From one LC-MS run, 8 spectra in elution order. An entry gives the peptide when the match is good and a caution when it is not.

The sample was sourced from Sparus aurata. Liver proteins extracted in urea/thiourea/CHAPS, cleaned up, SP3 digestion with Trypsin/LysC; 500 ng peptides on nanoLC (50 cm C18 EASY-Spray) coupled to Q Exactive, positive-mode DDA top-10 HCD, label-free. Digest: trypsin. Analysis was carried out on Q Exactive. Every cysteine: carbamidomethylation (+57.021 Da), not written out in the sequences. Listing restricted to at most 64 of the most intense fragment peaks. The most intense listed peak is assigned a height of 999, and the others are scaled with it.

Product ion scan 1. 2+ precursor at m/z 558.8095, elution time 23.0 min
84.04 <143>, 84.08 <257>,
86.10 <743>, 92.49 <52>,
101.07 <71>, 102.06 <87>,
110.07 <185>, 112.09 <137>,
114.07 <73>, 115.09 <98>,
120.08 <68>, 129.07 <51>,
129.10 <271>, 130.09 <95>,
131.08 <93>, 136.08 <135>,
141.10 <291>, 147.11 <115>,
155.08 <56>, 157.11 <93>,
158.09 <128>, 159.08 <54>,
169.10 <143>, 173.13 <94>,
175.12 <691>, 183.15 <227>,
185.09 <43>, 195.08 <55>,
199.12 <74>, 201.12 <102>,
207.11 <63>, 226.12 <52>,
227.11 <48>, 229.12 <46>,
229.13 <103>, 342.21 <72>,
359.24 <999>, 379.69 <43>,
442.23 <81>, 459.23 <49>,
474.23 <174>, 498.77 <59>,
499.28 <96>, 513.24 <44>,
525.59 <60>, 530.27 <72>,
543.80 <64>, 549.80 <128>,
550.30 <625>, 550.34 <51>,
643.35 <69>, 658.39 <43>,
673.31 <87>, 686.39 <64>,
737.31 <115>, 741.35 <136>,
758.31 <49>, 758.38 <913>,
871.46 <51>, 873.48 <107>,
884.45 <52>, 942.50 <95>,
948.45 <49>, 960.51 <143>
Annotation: y1 = 175.12; y3 = 359.24; y6 = 658.39; y8 = 873.48; y9 = 960.51; b4 = 459.23; b5 = 530.27; b6 = 643.35; b7 = 758.38; b7(2+) = 379.69; b8 = 871.46; b9 = 942.50; y1-H2O = 157.11; y1-NH3 = 158.09; y2-NH3 = 229.13; y3-NH3 = 342.21; b2-NH3 = 227.11; b5-NH3 = 513.24; b7-NH3 = 741.35; precursor-H2O(2+) = 549.80; precursor-NH3(2+) = 550.30; internal LD-CO = 201.12; internal LD = 229.12; immonium Q-NH3 = 84.04; immonium L/I = 86.10; immonium Q = 101.07; immonium R-NH3 = 112.09
Plausible peptides:
#1 RSSQALDIAR (confidence 0.99)

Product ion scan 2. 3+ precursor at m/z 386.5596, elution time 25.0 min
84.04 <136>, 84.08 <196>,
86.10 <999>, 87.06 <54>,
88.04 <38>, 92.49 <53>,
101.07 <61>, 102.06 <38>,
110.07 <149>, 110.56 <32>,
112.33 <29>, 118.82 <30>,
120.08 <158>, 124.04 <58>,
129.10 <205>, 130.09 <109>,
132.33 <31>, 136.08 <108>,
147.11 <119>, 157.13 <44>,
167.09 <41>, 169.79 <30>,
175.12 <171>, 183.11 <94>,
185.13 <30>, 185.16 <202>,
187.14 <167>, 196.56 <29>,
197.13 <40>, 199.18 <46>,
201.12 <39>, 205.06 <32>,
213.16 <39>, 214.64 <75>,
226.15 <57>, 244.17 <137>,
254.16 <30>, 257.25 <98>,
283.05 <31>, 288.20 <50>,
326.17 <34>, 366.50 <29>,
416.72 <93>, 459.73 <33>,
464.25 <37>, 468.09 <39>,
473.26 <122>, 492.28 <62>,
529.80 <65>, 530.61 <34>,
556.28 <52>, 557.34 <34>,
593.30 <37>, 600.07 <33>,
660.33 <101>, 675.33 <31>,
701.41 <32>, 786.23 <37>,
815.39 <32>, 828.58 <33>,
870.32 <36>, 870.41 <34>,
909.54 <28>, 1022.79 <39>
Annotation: y1 = 175.12; y3(2+) = 214.64; y7(2+) = 416.72; y8(2+) = 473.26; y9(2+) = 529.80; b2 = 213.16; b9(2+) = 492.28; y2-H2O = 254.16; y8-H2O(2+) = 464.25; a2 = 185.16; immonium L/I = 86.10; immonium D = 88.04
Plausible peptides:
#1 VLITTSDRPR (confidence 0.95)

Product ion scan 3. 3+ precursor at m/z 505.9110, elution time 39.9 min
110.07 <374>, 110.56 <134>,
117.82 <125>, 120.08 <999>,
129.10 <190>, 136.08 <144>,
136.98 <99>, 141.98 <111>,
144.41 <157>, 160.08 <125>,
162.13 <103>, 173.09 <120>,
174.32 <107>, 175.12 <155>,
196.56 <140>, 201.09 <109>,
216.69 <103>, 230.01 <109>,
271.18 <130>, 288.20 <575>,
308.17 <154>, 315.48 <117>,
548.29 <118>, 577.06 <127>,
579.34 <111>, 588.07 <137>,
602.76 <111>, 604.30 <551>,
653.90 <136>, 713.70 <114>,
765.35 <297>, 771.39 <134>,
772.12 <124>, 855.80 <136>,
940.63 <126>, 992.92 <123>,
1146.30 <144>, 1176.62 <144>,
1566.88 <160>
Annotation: y1 = 175.12; y2 = 288.20; y6 = 604.30; b3 = 308.17; b7 = 765.35; y2-NH3 = 271.18; immonium H = 110.07; immonium F = 120.08
Plausible peptides:
#1 VAHENVDFGGSDIR (confidence 0.90)

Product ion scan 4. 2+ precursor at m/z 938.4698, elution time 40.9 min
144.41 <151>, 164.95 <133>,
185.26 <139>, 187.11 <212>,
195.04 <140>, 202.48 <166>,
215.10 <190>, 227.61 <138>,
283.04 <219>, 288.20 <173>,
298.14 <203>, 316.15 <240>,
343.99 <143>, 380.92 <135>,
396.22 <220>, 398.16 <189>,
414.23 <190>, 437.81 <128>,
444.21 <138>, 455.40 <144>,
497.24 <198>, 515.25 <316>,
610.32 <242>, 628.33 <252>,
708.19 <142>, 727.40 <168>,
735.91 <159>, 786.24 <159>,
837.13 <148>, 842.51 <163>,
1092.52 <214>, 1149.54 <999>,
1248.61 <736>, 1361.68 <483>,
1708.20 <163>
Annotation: y10 = 1092.52; y11 = 1149.54; y12 = 1248.61; y13 = 1361.68; b2 = 215.10; b3 = 316.15; b5 = 444.21; b6 = 515.25; b7 = 628.33; b8 = 727.40; b3-H2O = 298.14; b6-H2O = 497.24; b7-H2O = 610.32; a2 = 187.11
Plausible peptides:
#1 DVTAGALVGSDGEEQTAKK (confidence 0.90)

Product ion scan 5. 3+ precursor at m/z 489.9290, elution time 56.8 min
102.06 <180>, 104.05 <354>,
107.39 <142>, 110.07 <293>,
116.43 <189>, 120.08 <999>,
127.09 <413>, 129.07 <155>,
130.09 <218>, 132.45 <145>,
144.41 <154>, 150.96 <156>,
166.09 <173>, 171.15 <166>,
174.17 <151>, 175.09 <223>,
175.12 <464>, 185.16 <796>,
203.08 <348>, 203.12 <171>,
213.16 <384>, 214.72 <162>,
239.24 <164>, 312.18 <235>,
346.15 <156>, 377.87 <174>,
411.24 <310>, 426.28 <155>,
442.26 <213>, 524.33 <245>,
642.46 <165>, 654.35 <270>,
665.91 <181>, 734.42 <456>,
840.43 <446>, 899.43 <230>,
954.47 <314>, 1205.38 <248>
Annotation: y1 = 175.12; y2 = 312.18; y3 = 411.24; y4 = 524.33; y7 = 840.43; y8 = 954.47; b2 = 213.16; a2 = 185.16; immonium M = 104.05; immonium H = 110.07
Plausible peptides:
#1 LVAMVNSNDIVHR (confidence 0.99)

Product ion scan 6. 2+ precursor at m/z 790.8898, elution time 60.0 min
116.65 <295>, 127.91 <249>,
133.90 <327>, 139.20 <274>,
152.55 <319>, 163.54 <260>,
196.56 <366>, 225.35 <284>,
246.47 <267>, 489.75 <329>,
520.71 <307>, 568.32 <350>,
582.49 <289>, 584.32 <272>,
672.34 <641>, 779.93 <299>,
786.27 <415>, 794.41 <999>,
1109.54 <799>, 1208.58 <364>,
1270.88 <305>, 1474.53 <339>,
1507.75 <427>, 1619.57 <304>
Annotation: y6 = 568.32; y8 = 794.41; y11 = 1109.54
Plausible peptides:
#1 VSVADPSMPEPGAAPR (confidence 0.60)

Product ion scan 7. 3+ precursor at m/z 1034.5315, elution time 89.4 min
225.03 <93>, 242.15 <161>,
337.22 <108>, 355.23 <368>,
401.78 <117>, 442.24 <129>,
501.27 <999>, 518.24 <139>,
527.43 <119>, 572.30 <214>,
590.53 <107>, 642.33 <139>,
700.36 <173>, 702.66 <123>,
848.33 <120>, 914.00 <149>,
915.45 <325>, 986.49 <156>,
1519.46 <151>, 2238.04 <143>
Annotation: y4 = 501.27; y5 = 572.30; y6 = 700.36; y8 = 915.45; y9 = 986.49; b3 = 355.23; b3-H2O = 337.22; internal LQ = 242.15
Plausible peptides:
#1 LLQIAGISPHGNALGASMQQQASQQAPQEK (confidence 0.60)

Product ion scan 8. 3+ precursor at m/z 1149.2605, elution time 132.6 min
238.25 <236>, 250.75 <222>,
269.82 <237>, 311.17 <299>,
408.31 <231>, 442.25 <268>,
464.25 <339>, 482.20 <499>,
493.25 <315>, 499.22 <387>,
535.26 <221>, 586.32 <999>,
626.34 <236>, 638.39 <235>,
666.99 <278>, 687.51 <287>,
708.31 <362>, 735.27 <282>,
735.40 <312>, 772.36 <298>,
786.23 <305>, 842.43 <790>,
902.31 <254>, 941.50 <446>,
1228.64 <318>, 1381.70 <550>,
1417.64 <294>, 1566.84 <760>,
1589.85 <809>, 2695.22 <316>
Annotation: y5 = 586.32; y8 = 842.43; y9 = 941.50; y12 = 1228.64; y14(2+) = 735.40; y15 = 1566.84; b6 = 499.22; b6-NH3 = 482.20; internal PNV = 311.17
Plausible peptides:
#1 NANAGAPPGAAYQSPLGLSAAPQLSSLVGAQPNVEK (confidence 0.60)